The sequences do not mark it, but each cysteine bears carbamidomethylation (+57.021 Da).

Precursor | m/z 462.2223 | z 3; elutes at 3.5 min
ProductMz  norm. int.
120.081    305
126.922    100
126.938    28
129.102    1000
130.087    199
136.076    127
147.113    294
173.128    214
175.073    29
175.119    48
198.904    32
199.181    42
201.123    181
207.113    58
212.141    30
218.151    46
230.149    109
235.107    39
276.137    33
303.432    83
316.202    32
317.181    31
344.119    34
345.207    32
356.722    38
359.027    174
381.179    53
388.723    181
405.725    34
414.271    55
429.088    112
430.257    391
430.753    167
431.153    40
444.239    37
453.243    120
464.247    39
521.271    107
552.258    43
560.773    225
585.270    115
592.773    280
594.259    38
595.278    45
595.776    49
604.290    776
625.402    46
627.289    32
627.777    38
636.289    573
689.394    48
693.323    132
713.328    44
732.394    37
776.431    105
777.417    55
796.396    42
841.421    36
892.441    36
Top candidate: ISGGNDKQGFSM[+15.9949]K
Confidence: firm
Modified residues: oxidation on M12
Precursor error: -0.1 ppm
Share of listed intensity explained: 63%
Cleavages seen: 7 of 12
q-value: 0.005
Neutral mass: 1383.645 Da
Order not fixed by the main ion series: G3-D6, G9-F10, S11-M12
Explained peaks: 129.102 [y1-H2O]; 604.290 [y12-CH4SO++]; 636.289 [y12++]; 120.081 [imm F]; 147.113 [y1]; 592.773 [y11++]; 560.773 [y11-CH4SO++]; 173.128 [a2]; 130.087 [y1-NH3]; 201.123 [b2]; 585.270 [y5]; 230.149 [a3]; 521.271 [y5-CH4SO]; 381.179 [y3]; 713.328 [y6]; 464.247 [y4-CH4SO]; 627.777 [y12-NH3++]; 841.421 [y7]; 344.119 [internal-GGND]; 276.137 [y2-H2O]; 627.289 [y12-H2O++]; 317.181 [y3-CH4SO]

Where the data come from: The sample analysed here came from Stylophora pistillata. Experimental condition: material: whole body tissue; treatment: seawater pCO2 ~940 ppm; time: 62 days; medium: seawater at 28 C; method: Q Exactive HF, label-free. The protease used was trypsin. The spectra were recorded with HCD fragmentation.